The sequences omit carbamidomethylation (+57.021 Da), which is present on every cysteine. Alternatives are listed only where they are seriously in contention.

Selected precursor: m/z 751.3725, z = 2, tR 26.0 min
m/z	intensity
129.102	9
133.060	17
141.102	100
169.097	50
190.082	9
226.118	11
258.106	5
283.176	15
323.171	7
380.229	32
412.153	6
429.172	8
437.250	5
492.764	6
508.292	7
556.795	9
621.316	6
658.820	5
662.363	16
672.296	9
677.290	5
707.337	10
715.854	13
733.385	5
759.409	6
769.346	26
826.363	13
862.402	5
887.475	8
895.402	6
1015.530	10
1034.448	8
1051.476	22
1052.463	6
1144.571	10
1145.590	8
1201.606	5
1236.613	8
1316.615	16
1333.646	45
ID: APPGKPQGPPQQEGN
Estimated probability: 0.99
Modified residues: none | Chemical formula: C64H100N20O22 | Calculated monoisotopic mass: 1500.7321 Da | Precursor error: -1.1 ppm | Backbone bonds with an ion: 9 of 14 | Order taken from the database: P3-G4, P6-Q7, P10-E13
Peaks accounted for: 141.102: a2, 169.097: b2, 1333.646: y13, 380.229: internal-PPGK, 769.346: y7, 1051.476: y10, 133.060: y1, 1316.615: y13-NH3, 283.176: internal-PGK, 826.363: y8, 715.854: y14++, 226.118: internal-PQ, 707.337: y14-NH3++, 190.082: y2, 672.296: y6, 1034.448: y10-NH3, 429.172: y4-H2O, 323.171: b4, 658.820: y13-NH3++, 258.106: internal-QE

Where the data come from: Source organism: Homo sapiens. Peptide fragmentation: HCD.